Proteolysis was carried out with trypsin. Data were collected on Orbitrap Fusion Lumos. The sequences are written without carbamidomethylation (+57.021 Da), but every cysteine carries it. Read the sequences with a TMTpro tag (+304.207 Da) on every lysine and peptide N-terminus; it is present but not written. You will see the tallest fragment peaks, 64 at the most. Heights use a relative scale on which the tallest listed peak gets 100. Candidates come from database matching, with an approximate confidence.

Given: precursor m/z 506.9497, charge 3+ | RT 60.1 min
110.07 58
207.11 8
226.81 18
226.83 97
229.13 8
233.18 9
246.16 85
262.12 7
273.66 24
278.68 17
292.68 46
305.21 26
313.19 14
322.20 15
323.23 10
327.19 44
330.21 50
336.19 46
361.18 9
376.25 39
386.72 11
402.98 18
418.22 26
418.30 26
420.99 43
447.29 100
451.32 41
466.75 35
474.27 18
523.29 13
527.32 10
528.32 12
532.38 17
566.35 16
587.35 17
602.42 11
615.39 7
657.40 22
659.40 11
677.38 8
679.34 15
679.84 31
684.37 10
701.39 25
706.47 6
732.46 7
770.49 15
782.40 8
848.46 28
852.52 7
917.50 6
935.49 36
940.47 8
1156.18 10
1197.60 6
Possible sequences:
- AAHSFNLLDAR 0.99
PTMs: only the fixed ones | Elemental formula: C61[13C]7H108N18[15N]2O19 | Mass error: -0.2 ppm | Intensity explained: 49% | Bonds covered: 9 of 10 | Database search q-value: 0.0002 | Order taken from the database: A10-R11
Assignments: 246.16 y2 | 361.18 y3 | 474.27 y4 | 587.35 y5 | 701.39 y6 | 848.46 y7 | 935.49 y8 | 376.25 b1 | 447.29 b2 | 292.68 b3++ | 336.19 b4++ | 466.75 b6++ | 523.29 b7++ | 229.13 y2-NH3 | 684.37 y6-NH3 | 327.19 b4-H2O++ | 262.12 FN internal | 110.07 immonium H | 305.21 intact tag